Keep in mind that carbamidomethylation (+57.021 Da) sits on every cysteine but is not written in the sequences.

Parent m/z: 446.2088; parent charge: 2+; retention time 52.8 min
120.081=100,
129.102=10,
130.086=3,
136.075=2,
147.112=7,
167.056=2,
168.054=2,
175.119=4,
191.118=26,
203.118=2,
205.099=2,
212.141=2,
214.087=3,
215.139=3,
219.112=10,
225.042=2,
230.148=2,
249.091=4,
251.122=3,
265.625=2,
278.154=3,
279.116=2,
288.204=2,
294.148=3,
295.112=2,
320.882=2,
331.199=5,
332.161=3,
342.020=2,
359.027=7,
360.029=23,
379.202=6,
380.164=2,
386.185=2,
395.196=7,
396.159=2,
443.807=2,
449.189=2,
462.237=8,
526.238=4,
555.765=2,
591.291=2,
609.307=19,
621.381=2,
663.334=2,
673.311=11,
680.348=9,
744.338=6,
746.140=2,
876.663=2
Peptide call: FAFMTM[+15.9949]K
Conf.: medium
Alternatives: FAFM[+15.9949]TMK, very low
Protein match: Cytochrome P450 3A41 (Cyp3a41a, Q9JMA7)
Protein positions: 448-454
Neutral mass: 890.403 Da
Matched peaks for the first candidate: 147.112 y1; 294.148 y2; 395.196 y3; 526.238 y4; 673.311 y5; 744.338 y6; 219.112 b2; 129.102 y1-H2O; 130.086 y1-NH3; 230.148 y2-CH4SO; 331.199 y3-CH4SO; 462.237 y4-CH4SO; 609.307 y5-CH4SO; 191.118 a2; 249.091 int(TM[+15.9949]); 251.122 int(FM-CO); 279.116 int(FM); 380.164 int(FMT); 120.081 immonium F

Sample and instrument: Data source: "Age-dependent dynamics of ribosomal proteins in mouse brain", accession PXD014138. The sample material stems from Mus musculus. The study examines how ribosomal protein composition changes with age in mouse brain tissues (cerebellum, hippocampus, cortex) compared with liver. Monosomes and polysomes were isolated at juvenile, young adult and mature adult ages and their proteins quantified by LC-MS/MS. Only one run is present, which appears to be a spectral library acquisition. The sample: strain: CD-1 IGS. The protease here was trypsin. MS/MS acquired on Orbitrap Fusion.